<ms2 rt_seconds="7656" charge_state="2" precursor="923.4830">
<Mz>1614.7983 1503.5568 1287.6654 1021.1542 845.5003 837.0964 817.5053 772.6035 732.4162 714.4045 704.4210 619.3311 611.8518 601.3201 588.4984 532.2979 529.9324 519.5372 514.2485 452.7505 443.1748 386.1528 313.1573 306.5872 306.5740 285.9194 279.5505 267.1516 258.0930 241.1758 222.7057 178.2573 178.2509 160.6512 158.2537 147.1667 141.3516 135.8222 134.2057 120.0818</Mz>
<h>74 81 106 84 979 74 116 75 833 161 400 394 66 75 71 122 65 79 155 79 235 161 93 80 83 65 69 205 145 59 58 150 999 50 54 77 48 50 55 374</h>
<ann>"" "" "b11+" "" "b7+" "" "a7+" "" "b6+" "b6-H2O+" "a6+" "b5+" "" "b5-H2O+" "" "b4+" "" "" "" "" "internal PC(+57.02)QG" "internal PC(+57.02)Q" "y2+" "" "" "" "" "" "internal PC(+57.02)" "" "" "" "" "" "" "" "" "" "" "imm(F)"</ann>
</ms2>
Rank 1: (+229.16)-TGGSSLLPC(+57.02)QGVFFF
How sure: 90%
Modifications: a TMT 6/10/11-plex tag on the N-terminus and carbamidomethylation on C9
Formula: C83[13C]4H129N18[15N]O23S
Mass error: +9.8 ppm
Matched intensity: 58%
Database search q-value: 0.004
Source protein: FAD-dependent pyridine nucleotide-disulphide oxidoreductase (Dhaf_0851, B8FX28)
Organism: Desulfitobacterium hafniense
Measured neutral mass: 1844.951 Da

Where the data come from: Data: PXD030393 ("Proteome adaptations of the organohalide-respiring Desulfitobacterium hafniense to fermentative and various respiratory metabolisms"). Sample species: Desulfitobacterium hafniense DCB-2. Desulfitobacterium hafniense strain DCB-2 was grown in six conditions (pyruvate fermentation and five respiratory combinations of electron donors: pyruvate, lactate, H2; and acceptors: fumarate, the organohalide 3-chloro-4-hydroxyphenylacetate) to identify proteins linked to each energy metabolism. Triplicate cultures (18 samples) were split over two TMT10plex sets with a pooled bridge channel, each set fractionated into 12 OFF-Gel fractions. Sample conditions: strain: DCB-2; material: cells; extract: OFF-Gel peptide fraction; fraction: 07. Protease: trypsin. Run on Orbitrap Fusion Lumos, fragmented with HCD.